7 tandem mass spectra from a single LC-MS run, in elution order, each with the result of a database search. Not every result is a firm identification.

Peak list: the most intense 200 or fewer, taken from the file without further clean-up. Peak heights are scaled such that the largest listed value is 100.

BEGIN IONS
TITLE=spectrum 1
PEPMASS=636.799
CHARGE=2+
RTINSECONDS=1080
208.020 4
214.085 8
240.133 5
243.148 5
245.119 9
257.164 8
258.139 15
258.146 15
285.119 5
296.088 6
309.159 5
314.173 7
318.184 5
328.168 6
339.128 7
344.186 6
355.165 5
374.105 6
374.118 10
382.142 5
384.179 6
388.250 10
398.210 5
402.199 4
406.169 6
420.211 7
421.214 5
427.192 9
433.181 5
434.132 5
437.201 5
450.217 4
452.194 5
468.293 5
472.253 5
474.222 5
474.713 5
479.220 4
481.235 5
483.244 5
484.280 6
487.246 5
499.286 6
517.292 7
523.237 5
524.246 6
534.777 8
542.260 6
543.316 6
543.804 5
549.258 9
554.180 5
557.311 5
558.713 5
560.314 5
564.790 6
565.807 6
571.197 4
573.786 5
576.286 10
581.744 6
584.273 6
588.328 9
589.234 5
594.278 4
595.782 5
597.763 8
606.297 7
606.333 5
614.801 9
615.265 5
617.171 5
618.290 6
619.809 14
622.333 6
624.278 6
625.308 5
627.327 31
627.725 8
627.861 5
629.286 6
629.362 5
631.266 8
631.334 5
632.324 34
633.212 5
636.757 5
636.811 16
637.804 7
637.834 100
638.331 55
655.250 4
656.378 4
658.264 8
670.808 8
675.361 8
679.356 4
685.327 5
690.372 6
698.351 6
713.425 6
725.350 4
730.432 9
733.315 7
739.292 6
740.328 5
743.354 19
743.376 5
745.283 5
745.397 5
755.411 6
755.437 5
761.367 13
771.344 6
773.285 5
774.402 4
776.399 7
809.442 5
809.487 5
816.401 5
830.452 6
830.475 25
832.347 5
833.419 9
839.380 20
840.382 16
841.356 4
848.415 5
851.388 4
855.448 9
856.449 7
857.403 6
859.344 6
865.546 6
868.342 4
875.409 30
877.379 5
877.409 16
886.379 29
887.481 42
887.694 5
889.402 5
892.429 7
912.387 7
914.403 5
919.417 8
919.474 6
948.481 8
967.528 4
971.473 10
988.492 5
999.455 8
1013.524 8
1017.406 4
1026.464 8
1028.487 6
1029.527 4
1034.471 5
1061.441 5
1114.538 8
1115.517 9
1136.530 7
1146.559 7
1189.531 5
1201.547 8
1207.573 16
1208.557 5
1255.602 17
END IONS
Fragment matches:
| m/z | ion |
|---|---|
| 388.25 | y3 +IQK |
| 517.29 | y4 +E |
| 632.32 | y5 +D |
| 761.37 | y6 +E |
| 875.41 | y7 +N |
| 988.49 | y8 +L |
| 1114.54 | y10 +S[Dehydrated]G |
| 1201.55 | y11 +S |
| 285.12 | b4 |
| 398.21 | b5 +L |
| 258.15 | y2-17 |
| 499.29 | y4-18 |
| 743.35 | y6-18 |
| 857.40 | y7-18 |
| 971.47 | y8-17 |
| 1028.49 | y9-17 |
| 549.26 | y10-17^2 |
| 739.29 | b8-17 |
| 868.34 | b9-17 |
| 240.13 | int S[Dehydrated]GL |
| 374.12 | int EDE |
Peptide: ASS[Dehydrated]GLNEDEIQK - fair; or AS[Dehydrated]SGLNEDEIQK - speculative
The site of the modification is ambiguous.
Source protein: Chaperone protein DnaK (dnaK, P0A6Z0)
Location: 503-514
Protein's organism: Escherichia coli

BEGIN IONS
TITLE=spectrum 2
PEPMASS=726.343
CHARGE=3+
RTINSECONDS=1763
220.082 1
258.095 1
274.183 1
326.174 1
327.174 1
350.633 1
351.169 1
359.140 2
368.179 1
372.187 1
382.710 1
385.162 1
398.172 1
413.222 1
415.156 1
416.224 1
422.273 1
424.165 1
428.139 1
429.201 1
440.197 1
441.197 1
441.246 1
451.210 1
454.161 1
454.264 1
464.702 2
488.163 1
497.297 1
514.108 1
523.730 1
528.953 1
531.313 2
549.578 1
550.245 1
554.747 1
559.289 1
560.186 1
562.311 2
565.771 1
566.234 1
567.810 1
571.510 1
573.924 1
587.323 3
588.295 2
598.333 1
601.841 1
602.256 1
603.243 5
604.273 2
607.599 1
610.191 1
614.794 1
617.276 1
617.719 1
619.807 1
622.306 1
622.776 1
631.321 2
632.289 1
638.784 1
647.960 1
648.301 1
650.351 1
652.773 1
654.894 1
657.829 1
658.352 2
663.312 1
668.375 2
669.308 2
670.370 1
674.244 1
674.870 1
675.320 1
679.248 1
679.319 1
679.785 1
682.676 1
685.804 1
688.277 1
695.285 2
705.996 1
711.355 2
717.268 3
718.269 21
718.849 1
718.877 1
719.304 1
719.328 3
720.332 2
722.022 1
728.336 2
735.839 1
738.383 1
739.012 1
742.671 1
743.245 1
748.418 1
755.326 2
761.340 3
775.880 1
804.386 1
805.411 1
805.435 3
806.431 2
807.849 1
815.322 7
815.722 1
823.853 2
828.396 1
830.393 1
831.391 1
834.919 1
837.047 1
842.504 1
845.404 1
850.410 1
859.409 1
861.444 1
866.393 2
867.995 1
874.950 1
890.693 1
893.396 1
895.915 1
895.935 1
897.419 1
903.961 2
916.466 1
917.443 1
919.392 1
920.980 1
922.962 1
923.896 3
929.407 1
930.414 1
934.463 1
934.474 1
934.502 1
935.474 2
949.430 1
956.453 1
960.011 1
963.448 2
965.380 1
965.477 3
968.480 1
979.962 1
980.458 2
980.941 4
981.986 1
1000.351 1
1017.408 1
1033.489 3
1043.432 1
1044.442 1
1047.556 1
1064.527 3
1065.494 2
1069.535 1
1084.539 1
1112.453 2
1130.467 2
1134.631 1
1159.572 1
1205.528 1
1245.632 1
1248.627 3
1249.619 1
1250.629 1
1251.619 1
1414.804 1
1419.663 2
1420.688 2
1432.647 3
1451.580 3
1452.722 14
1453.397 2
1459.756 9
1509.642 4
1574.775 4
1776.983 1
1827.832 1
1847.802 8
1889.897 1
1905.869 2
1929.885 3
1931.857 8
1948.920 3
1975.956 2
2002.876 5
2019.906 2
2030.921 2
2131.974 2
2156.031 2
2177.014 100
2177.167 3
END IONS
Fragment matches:
| m/z | ion |
|---|---|
| 531.31 | y5 |
| 668.38 | y6 +H |
| 805.44 | y7 +H |
| 934.47 | y8 +E |
| 1047.56 | y9 +L |
| 1459.76 | y13 |
| 1574.78 | y14 +D |
| 845.40 | y15^2 +D |
| 895.94 | y16^2 +T |
| 603.24 | b6 |
| 718.27 | b7 +D |
| 815.32 | b8 +P |
| 1043.43 | b10 +ID |
| 1130.47 | b11 +S |
| 1509.64 | b14 +LEH |
| 755.33 | b14^2 |
| 823.85 | b15^2 +H |
| 923.90 | b17^2 +AE |
| 2030.92 | b19 +IA |
| 650.35 | y6-18 |
| 326.17 | y6-17^2 |
| 916.47 | y8-18 |
| 917.44 | y8-17 |
| 559.29 | y10-17^2 |
| 1112.45 | b11-18 |
| 2177.01 | prec |
| 441.20 | int DDPI |
| 1044.44 | b10 isotope |
Peptide: M[Oxidation]VGT[Dehydrated]TDDPIDSLEHHAEIAK - fair; or M[Oxidation]VGTT[Dehydrated]DDPIDSLEHHAEIAK - speculative; or M[Oxidation]VGTTD[Dehydrated]DPIDSLEHHAEIAK - speculative
The site of the modification is ambiguous.
Source protein: Uronate isomerase (uxaC, Q8XAI7)
Location: 153-172
Protein's organism: Escherichia coli

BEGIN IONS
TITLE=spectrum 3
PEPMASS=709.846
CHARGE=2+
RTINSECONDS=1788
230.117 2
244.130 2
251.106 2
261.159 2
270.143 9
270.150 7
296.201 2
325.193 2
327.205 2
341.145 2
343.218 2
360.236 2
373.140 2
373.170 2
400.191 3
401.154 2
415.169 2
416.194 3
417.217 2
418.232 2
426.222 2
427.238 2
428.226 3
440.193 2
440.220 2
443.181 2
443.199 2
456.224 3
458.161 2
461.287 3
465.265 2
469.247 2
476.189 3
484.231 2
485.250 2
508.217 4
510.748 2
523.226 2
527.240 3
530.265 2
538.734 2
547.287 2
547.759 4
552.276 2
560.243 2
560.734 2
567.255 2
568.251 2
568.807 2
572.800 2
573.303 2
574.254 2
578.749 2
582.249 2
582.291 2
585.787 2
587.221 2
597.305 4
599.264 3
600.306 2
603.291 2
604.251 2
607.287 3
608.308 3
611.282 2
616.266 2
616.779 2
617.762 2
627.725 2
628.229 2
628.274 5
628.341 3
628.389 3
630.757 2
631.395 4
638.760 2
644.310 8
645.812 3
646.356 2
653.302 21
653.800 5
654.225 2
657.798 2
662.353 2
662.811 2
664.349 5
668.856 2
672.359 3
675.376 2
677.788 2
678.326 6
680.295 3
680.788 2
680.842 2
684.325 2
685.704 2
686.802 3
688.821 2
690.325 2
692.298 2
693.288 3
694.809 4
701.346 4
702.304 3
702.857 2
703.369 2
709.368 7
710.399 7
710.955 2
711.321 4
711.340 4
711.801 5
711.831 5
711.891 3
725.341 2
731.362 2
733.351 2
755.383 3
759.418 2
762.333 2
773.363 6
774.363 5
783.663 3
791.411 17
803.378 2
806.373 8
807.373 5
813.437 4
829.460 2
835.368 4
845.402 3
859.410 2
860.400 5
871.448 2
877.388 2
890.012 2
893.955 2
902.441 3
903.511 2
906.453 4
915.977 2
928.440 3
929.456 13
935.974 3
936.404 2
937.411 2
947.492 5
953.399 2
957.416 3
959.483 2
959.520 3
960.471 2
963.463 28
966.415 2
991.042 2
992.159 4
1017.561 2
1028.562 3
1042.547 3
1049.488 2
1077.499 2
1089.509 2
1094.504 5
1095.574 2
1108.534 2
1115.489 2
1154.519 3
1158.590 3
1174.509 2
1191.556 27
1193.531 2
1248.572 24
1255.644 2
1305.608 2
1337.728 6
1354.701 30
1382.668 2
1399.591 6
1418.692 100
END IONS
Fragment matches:
| m/z | ion |
|---|---|
| 360.24 | y3 +GRK |
| 461.29 | y4 +T |
| 631.40 | y6 +GL |
| 791.41 | y7 +C[Carbamidomethyl] |
| 906.45 | y8 +D |
| 963.46 | y9 +G |
| 1094.50 | y10 +M |
| 547.76 | y10^2 |
| 1191.56 | y11 +P |
| 1248.57 | y12 +G |
| 1305.61 | y13 +G |
| 653.30 | y13^2 |
| 456.22 | b5 |
| 628.27 | b7 +GD |
| 1174.51 | y11-17 |
| 644.31 | y13-18^2 |
| 701.35 | prec-17^2 |
| 1418.69 | prec |
| 653.80 | y13^2 isotope |
Peptide: IGGPMGDC[Carbamidomethyl]GLTGRK - firm
Mods: carbamidomethylation on C8
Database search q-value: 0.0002
Source protein: S-adenosylmethionine synthase (metK, P0A819)
Location: 233-246
Protein's organism: Escherichia coli

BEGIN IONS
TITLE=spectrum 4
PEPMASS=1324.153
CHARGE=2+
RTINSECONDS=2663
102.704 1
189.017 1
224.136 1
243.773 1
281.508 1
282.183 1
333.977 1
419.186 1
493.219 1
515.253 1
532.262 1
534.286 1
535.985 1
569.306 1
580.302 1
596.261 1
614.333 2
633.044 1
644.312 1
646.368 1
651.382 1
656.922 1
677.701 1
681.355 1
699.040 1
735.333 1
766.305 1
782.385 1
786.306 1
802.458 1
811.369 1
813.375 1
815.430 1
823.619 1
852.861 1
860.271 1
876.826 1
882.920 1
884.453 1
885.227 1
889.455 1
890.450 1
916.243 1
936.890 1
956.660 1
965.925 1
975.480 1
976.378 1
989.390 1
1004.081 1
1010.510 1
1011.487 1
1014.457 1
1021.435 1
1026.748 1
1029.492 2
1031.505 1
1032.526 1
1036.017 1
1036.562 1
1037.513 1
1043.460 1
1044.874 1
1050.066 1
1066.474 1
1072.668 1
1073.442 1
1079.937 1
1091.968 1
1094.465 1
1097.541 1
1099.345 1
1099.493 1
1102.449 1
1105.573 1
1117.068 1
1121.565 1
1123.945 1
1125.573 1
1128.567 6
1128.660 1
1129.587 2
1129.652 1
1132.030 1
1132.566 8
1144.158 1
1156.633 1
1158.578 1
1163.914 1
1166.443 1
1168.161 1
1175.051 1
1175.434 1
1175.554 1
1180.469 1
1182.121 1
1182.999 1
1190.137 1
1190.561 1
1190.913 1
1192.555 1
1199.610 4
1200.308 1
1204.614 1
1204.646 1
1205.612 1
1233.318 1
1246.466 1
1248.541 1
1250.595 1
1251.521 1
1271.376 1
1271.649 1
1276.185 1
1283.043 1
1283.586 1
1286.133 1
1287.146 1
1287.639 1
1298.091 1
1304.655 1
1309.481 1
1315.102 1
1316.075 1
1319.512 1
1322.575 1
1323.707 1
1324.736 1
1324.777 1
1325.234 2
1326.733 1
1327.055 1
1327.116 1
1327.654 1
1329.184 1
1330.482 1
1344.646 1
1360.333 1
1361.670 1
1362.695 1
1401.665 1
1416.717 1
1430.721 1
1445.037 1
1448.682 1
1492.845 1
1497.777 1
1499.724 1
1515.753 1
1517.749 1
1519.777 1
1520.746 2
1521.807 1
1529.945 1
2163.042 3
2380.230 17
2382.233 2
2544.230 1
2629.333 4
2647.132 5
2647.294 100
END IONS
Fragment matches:
| m/z | ion |
|---|---|
| 419.19 | y3 +DER |
| 532.26 | y4 +I |
| 1132.57 | y10 |
| 1304.66 | y12 +TA |
| 1361.67 | y13 +G |
| 1448.68 | y14 +S |
| 614.33 | b5 |
| 1029.49 | b9 |
| 1128.57 | b10 +V |
| 1199.61 | b11 +A |
| 1515.75 | b15 |
| 515.25 | y4-17 |
| 644.31 | y12-17^2 |
| 1344.65 | y13-17 |
| 282.18 | b3-18 |
| 782.39 | b7-18 |
| 1011.49 | b9-18 |
| 2647.29 | prec |
Peptide: VSLWQGETQVASGTAPFGGEIIDER - good
Mods: none
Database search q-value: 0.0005
Source protein: Beta-galactosidase (lacZ, Q8X685)
Location: 259-283
Protein's organism: Escherichia coli

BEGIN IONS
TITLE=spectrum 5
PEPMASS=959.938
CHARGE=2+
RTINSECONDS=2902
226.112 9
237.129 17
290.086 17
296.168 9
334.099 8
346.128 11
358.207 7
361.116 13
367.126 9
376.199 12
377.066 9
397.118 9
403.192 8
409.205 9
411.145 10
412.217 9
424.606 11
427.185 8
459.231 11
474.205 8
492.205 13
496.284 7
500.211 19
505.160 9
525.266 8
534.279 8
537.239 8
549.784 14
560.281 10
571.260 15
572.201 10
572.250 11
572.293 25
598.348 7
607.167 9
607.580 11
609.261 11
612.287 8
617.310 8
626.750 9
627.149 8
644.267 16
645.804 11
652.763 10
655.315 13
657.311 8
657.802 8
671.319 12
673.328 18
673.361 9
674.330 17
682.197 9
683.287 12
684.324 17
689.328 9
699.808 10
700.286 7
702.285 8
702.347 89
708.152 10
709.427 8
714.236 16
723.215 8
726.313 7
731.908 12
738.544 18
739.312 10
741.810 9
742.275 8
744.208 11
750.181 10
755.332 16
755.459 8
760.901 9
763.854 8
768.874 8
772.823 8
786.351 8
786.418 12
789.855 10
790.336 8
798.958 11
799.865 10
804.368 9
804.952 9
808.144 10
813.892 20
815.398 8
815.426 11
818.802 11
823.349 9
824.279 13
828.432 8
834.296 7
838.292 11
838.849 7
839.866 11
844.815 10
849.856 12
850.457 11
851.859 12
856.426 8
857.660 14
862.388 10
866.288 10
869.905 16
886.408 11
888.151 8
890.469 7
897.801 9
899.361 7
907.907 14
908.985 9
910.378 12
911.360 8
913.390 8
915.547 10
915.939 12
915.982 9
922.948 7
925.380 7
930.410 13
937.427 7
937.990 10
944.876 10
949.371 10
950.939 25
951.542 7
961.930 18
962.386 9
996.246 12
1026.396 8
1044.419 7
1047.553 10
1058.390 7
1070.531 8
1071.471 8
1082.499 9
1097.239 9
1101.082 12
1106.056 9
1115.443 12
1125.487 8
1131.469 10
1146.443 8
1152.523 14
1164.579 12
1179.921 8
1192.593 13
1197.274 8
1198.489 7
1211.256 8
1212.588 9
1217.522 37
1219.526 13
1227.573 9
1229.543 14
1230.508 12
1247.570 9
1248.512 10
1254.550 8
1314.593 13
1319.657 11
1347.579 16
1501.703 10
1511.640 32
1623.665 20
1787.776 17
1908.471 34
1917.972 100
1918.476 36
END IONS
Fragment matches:
| m/z | ion |
|---|---|
| 492.21 | y4 |
| 702.35 | y6 +PL |
| 1347.58 | y12 |
| 572.29 | b6 |
| 673.33 | b7 +T |
| 1217.52 | b12 |
| 1314.59 | b13 +P |
| 1787.78 | b17 |
| 474.21 | y4-18 |
| 684.32 | y6-18 |
| 1131.47 | y10-18 |
| 655.32 | b7-18 |
| 950.94 | prec-18^2 |
Peptide: VNVAGMTPDNM[Oxidation]APLC[Carbamidomethyl]EAI - fair

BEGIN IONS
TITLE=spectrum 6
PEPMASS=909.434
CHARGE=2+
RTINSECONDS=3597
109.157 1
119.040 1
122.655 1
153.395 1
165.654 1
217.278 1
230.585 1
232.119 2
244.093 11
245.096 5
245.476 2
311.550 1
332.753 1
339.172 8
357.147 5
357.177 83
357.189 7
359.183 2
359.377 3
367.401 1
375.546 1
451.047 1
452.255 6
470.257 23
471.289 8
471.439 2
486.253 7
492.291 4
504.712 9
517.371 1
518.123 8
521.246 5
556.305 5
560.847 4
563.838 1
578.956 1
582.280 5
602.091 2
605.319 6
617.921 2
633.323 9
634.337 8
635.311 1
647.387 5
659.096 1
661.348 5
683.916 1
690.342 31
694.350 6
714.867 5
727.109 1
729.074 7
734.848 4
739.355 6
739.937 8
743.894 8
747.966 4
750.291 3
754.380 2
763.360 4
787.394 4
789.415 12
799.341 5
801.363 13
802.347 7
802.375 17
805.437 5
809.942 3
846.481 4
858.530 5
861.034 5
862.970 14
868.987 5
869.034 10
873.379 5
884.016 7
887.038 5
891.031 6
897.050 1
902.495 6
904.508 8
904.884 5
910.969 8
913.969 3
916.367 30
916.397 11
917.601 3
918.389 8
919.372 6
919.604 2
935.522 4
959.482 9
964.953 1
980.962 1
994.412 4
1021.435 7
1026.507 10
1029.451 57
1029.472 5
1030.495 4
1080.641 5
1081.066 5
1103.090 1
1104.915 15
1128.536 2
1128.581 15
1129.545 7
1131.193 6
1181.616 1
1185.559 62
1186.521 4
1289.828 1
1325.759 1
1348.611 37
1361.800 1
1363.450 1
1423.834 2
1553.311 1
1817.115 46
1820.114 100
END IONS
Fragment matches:
| m/z | ion |
|---|---|
| 801.36 | y6 |
| 916.37 | y7 +D |
| 1029.47 | y8 +I |
| 1128.54 | y9 +V |
| 1185.56 | y10 +G |
| 1348.61 | y11 +Y |
| 244.09 | b2 +[Carbamyl]-AE |
| 357.18 | b3 +L |
| 470.26 | b4 +L |
| 633.32 | b5 +Y |
| 690.34 | b6 +G |
| 789.42 | b7 +V |
| 902.50 | b8 +I |
| 339.17 | b3-18 |
| 452.26 | b4-18 |
Peptide: [Carbamyl]-AELLYGVIDNSDFYR - good
Mods: carbamylation on the N-terminus
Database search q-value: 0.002
Source protein: Phosphoserine aminotransferase (serC, Q8XEA7)
Location: 273-287
Protein's organism: Escherichia coli

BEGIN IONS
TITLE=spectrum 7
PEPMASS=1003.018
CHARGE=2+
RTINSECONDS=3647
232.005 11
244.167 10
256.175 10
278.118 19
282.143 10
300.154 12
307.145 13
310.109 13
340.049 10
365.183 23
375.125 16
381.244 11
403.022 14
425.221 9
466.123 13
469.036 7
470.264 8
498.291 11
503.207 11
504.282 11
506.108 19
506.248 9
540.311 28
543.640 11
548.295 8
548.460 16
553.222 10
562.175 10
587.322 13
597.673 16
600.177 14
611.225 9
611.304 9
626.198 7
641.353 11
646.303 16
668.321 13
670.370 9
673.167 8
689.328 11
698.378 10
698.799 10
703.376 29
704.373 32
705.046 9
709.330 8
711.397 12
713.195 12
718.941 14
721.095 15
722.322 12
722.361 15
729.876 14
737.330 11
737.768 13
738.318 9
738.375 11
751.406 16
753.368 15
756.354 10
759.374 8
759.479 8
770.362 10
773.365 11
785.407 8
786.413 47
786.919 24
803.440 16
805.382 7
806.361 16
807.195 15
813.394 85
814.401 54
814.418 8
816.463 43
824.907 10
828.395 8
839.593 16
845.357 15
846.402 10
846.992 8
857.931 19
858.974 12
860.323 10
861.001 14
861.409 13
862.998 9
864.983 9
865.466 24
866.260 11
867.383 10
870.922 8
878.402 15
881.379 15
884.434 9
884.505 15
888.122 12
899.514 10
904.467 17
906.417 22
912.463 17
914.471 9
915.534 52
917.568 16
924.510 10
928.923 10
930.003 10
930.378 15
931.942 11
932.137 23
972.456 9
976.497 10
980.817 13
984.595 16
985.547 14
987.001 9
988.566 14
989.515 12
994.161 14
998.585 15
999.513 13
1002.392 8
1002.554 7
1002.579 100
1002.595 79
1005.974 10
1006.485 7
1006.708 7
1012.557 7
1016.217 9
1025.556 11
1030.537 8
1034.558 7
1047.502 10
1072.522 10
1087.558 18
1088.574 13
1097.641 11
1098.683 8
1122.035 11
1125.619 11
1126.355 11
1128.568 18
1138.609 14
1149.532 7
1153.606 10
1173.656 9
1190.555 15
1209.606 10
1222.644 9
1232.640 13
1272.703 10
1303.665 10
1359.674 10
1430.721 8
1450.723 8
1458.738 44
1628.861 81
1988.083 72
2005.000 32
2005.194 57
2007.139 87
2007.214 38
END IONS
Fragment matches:
| m/z | ion |
|---|---|
| 278.12 | y2 +VC[Carbamidomethyl] |
| 805.38 | y7 |
| 540.31 | b5 |
| 703.38 | b6 +Y |
| 816.46 | b7 +L |
| 915.53 | b8 +V |
| 1030.54 | b9 +D |
| 1087.56 | b10 +G |
| 1458.74 | b13 +LEE |
| 1628.86 | b15 +IG |
| 1012.56 | b9-18 |
Peptide: IAQVQYLVDGLEEIGVVC[Carbamidomethyl] - tentative

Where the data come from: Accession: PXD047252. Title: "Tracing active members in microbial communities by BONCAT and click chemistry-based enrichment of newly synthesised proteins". The study's record names Saccharomyces cerevisiae and Escherichia coli str. K-12 substr. W3110. The study develops a workflow to enrich newly synthesised proteins labelled by BONCAT (azidohomoalanine) using click chemistry and streptavidin affinity capture for metaproteomics. It was tested on a mixture of AHA-labelled E. coli shifted from glucose to lactose and unlabelled yeast. It was then applied to a laboratory biogas reactor community shifted from glucose to ethanol. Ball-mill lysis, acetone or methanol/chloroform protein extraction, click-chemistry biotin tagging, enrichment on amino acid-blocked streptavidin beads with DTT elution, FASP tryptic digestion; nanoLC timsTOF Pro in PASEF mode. The sample: extract: newly synthesised protein eluate (amino acid-blocked streptavidin beads). Cleavage enzyme: trypsin. Spectra from Bruker Daltonics timsTOF series.